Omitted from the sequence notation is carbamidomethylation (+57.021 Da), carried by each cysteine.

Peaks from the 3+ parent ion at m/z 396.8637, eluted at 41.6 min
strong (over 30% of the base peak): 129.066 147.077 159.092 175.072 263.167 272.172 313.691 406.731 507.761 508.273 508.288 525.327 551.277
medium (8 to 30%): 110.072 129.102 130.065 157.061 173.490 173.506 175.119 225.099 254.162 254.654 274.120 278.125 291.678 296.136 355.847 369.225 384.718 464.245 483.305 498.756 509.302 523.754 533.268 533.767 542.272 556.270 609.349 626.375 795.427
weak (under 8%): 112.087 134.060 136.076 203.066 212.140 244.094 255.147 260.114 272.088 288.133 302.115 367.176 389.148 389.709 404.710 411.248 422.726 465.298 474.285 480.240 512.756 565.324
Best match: SSSDWTPRPR (near certain)
Chemical formula: C50H77N17O17; Monoisotopic mass: 1187.5683 Da; Precursor error: +0.8 ppm; Intensity explained: 62%; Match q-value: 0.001; Termini: one end was not made by the enzyme; Residues the ladder does not order: P7-R8
Peak annotations: y1 at 175.119; y2 at 272.172; y4 at 525.327; y4^2 at 263.167; y5 at 626.375; y5^2 at 313.691; y6^2 at 406.731; y7^2 at 464.245; y8^2 at 507.761; y9^2 at 551.277; b2 at 175.072; y2-H2O at 254.162; y2-NH3 at 255.147; y3-NH3 at 411.248; y4-NH3^2 at 254.654; y5-NH3 at 609.349; y6-NH3 at 795.427; y8-H2O^2 at 498.756; y9-H2O^2 at 542.272; b2-H2O at 157.061; b3-H2O at 244.094; a2 at 147.077; internal SD at 203.066; internal DW-CO at 274.120; internal WT at 288.133; internal DW at 302.115; internal SDW at 389.148; imm R-NH3 at 112.087; imm W at 159.092

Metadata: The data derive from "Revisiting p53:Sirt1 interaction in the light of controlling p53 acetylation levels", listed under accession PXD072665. The specimen is from Homo sapiens. Conditions of this sample: material: recombinant acetylated p53 with Sirt1; genotype: p53 wild type (tetrameric), acetylated by p300; treatment: Sirt1 deacetylation with NAD+; time: 0 min after Sirt1 addition; extract: ArgC digest. Fragmentation technique: HCD.